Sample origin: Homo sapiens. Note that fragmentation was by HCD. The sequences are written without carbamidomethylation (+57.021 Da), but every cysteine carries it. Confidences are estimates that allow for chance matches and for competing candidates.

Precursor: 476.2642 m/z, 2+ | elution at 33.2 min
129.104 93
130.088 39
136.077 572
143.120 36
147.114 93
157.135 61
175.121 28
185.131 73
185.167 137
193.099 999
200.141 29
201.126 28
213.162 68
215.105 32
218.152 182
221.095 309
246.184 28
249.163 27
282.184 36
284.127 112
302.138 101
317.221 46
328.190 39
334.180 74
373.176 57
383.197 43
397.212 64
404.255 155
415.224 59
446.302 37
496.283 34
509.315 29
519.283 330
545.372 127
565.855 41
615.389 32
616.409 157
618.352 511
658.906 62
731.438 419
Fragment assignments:
* 129.10 = y_1-H2O
* 130.09 = y_1-NH3
* 136.08 = immonium Y
* 147.11 = y_1
* 185.17 = internal-LV-CO
* 193.10 = a_2
* 200.14 = y_2-H2O
* 201.13 = y_2-NH3
* 213.16 = internal-LV
* 215.11 = internal-VD
* 218.15 = y_2
* 221.10 = b_2
* 284.13 = internal-VDS-H2O
* 302.14 = internal-VDS
* 317.22 = y_3
* 328.19 = internal-LVD
* 334.18 = b_3
* 373.18 = internal-DSVA
* 404.26 = y_4
* 415.22 = internal-LVDS
* 519.28 = y_5
* 618.35 = y_6
* 731.44 = y_7
Possible identities:
  GYLVDSVAK (99%)
Calculated mass: 950.5073 Da
Explained intensity: 83%
Cleavages seen: 7 of 8